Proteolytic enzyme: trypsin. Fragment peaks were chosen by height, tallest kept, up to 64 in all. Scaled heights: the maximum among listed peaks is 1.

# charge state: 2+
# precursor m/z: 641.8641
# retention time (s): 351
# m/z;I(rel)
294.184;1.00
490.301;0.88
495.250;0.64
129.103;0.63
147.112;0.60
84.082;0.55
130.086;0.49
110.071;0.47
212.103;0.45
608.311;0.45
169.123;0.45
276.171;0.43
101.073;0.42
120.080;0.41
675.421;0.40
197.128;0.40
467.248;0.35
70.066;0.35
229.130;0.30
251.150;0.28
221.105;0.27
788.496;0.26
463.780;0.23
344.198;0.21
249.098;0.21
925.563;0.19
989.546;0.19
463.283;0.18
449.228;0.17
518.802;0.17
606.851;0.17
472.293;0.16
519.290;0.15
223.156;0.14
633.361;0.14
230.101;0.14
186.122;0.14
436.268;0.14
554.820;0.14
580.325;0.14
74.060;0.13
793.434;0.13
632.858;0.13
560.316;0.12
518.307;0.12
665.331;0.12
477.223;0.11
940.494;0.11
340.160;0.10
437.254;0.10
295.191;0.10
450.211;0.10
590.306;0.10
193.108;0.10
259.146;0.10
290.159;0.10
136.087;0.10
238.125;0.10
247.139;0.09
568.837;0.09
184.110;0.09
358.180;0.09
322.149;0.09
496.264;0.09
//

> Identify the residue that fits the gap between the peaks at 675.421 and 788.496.
The residue matching the gap of 113.075 is leucine or isoleucine (L/I), residue mass 113.084.

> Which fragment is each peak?
immonium P (70.066) | immonium T (74.060) | immonium K-NH3 (84.082) | a2+ (101.073) | immonium H (110.071) | immonium F (120.080) | y1-H2O+ (129.103) | y1-NH3+ (130.086) | y1+ (147.112) | int GK (186.122) | int PV (197.128) | b3-H2O+ (212.103) | int HL-CO (223.156) | int VF (247.139) | int HL (251.150) | y2-H2O+ (276.171) | y2+ (294.184) | y2+ isotope (295.191) | b4-H2O+ (340.160) | int PVF (344.198) | b4+ (358.180) | int HLGK (436.268) | y8++ (463.283) | y4-H2O+ (472.293) | b5-H2O+ (477.223) | y4+ (490.301) | y9-NH3++ (518.802) | b11-NH3++ (560.316) | y10-H2O++ (568.837) | a6+ (580.325) | b6-H2O+ (590.306) | b6+ (608.311) | p-H2O++ (632.858) | p-NH3++ (633.361) | b7+ (665.331) | y6+ (675.421) | y7+ (788.496) | b8+ (793.434) | y8+ (925.563) | b10+ (989.546)

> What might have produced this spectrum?
AGTQHLGKPVFK
Posterior probability: 0.99
Also possible: none

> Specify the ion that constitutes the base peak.
The annotation at m/z 294.184 is y2+, which stands for the last 2 residues (FK), charge 1+.

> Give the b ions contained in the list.
b4, b6, b7, b8 and b10.

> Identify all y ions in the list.
y1, y2, y4, y6, y7 and y8.

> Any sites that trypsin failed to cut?
No.